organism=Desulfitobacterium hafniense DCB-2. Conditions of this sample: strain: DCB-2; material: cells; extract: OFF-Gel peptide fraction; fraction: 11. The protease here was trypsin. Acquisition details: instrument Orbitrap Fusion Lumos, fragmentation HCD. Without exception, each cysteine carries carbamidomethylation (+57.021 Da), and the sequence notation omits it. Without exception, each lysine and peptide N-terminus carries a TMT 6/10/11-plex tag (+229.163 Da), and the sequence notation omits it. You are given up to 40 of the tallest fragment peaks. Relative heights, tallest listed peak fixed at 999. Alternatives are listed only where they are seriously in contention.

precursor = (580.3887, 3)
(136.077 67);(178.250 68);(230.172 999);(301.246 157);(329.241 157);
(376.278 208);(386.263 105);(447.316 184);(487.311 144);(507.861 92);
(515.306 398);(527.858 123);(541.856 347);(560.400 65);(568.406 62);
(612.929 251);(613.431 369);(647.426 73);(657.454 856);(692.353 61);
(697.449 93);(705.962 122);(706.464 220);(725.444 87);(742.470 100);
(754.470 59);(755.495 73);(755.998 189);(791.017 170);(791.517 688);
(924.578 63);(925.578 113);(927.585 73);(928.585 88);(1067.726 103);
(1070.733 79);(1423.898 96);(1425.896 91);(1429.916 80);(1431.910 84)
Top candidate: VGEPLKPLAK
Confidence: high, 99%
PTMs: only the fixed ones
Formula: C73[13C]12H146N15[15N]3O19
Theoretical neutral mass: 1738.1325 Da
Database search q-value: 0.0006
From protein: DNA repair protein RecN (Dhaf_3483, B8FQ40)
Measured neutral mass: 1738.144 Da
Residues whose order the peaks leave open: P4-L5
Fragment assignments: 230.172 -> tag ion; 301.246 -> a1; 329.241 -> b1; 376.278 -> y1; 386.263 -> b2; 447.316 -> y2; 487.311 -> a3; 507.861 -> y5(2+); 515.306 -> b3; 541.856 -> b6(2+); 560.400 -> y3; 568.406 -> internal PLK; 612.929 -> y7(2+); 613.431 -> y7(2+) isotope; 657.454 -> y4; 697.449 -> y9-NH3(2+); 705.962 -> y9(2+); 725.444 -> b5